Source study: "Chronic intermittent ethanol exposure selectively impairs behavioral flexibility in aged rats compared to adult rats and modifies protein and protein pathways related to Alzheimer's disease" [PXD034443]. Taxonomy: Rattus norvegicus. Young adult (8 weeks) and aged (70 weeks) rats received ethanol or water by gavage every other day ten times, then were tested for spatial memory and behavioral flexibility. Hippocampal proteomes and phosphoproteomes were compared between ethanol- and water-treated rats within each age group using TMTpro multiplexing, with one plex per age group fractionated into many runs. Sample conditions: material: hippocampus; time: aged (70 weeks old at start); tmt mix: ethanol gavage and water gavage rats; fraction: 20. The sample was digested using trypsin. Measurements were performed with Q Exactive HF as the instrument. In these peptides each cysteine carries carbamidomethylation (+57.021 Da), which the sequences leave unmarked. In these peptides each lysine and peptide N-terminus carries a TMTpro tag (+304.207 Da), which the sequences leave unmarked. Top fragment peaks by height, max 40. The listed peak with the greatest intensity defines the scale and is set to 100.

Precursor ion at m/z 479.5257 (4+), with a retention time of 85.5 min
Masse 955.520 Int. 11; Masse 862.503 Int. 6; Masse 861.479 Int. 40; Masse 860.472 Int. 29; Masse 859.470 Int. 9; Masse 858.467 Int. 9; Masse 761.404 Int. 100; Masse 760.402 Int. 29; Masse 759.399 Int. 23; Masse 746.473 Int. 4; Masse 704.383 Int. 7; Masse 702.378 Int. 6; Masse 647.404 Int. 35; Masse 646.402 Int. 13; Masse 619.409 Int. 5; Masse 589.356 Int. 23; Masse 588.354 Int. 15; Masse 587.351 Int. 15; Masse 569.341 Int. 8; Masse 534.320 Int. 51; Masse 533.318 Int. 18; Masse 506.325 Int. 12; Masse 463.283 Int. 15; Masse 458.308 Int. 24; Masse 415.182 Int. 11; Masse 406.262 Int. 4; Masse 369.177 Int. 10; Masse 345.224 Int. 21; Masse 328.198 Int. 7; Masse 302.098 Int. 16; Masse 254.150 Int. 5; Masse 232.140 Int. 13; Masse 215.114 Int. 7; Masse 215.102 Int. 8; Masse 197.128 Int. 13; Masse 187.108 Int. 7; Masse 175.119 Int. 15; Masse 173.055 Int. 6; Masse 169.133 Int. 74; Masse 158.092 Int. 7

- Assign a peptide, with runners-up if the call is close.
  TGAIVDVPVGDELLGR
Assignment confidence: 99%

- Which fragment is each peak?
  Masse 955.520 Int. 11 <y9>; Masse 862.503 Int. 6 <none>; Masse 861.479 Int. 40 <none>; Masse 860.472 Int. 29 <none>; Masse 859.470 Int. 9 <y8 isotope>; Masse 858.467 Int. 9 <y8>; Masse 761.404 Int. 100 <none>; Masse 760.402 Int. 29 <none>; Masse 759.399 Int. 23 <y7>; Masse 746.473 Int. 4 <b5>; Masse 704.383 Int. 7 <none>; Masse 702.378 Int. 6 <y6>; Masse 647.404 Int. 35 <b4>; Masse 646.402 Int. 13 <none>; Masse 619.409 Int. 5 <a4>; Masse 589.356 Int. 23 <none>; Masse 588.354 Int. 15 <none>; Masse 587.351 Int. 15 <y5>; Masse 569.341 Int. 8 <y5-H2O>; Masse 534.320 Int. 51 <b3>; Masse 533.318 Int. 18 <none>; Masse 506.325 Int. 12 <a3>; Masse 463.283 Int. 15 <b2>; Masse 458.308 Int. 24 <y4>; Masse 415.182 Int. 11 <int GDEL>; Masse 406.262 Int. 4 <b1>; Masse 369.177 Int. 10 <int PVGD>; Masse 345.224 Int. 21 <y3>; Masse 328.198 Int. 7 <y3-NH3>; Masse 302.098 Int. 16 <int GDE>; Masse 254.150 Int. 5 <int PVG>; Masse 232.140 Int. 13 <y2>; Masse 215.114 Int. 7 <y2-NH3>; Masse 215.102 Int. 8 <none>; Masse 197.128 Int. 13 <none>; Masse 187.108 Int. 7 <none>; Masse 175.119 Int. 15 <y1>; Masse 173.055 Int. 6 <none>; Masse 169.133 Int. 74 <none>; Masse 158.092 Int. 7 <y1-NH3>

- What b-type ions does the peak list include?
  b1, b2, b3, b4 and b5.

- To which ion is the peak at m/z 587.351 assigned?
  m/z 587.351 corresponds to y5, i.e. the last 5 residues (ELLGR), charge 1+.

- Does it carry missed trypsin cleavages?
  No site was missed.